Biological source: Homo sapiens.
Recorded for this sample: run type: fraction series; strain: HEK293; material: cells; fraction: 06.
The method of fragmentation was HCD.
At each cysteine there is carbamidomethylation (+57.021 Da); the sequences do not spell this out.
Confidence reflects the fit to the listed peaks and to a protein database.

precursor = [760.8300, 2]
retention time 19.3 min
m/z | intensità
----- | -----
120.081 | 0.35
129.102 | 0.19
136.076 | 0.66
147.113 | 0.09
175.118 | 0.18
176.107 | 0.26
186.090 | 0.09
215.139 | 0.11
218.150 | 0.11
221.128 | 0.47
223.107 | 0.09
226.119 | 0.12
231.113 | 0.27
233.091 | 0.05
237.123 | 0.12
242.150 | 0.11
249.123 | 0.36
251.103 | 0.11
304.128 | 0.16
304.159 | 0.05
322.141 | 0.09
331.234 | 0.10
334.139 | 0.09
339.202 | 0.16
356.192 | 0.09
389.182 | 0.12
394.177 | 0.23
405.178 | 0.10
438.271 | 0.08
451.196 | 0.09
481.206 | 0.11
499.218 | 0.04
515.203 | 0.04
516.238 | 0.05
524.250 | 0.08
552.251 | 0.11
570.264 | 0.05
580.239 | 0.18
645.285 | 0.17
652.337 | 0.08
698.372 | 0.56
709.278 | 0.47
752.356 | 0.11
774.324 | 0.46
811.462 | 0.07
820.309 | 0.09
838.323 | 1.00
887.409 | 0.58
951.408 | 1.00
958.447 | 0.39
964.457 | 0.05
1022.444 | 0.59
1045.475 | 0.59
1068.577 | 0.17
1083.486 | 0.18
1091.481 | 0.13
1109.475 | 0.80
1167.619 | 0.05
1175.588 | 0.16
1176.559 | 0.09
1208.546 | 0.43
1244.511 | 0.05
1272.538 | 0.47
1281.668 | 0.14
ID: FTYSALEEEM(+15.99)ER
Conf.: 0.99
Elemental formula: C65H97N15O25S; Precursor error: -3.0 ppm; Protein's organism: Homo sapiens; Neutral mass: 1519.645 Da
Peaks accounted for:
120.081	Imm-F
136.076	Imm-Y
175.118	y1
221.128	a2
223.107	YS-CO internal
231.113	b2-H2O
233.091	YS-H2O internal
249.123	b2
251.103	YS internal
304.128	YSA-H2O internal
304.159	y2
322.141	YSA internal
394.177	b3-H2O
451.196	y3
481.206	b4-H2O
499.218	b4
516.238	y4-CH4SO
580.239	y4
645.285	y5-CH4SO
709.278	y5
774.324	y6-CH4SO
820.309	y6-H2O
838.323	y6
887.409	y7-CH4SO
951.408	y7
958.447	y8-CH4SO
1022.444	y8
1045.475	y9-CH4SO
1109.475	y9
1208.546	y10-CH4SO
1272.538	y10